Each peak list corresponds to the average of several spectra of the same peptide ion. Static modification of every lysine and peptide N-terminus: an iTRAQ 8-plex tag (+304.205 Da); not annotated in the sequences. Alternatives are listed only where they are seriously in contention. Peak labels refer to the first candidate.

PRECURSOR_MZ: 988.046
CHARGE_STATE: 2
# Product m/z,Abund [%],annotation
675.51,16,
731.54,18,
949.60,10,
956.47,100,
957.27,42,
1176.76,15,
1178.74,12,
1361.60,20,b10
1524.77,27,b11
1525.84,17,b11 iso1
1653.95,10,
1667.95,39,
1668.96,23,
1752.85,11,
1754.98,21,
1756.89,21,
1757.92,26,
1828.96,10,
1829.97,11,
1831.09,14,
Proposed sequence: GVEAESIEELYK (low)

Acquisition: The sample material stems from Arabidopsis thaliana. Fragmentation by CID. Expect fragment mass errors of up to 0.5 m/z.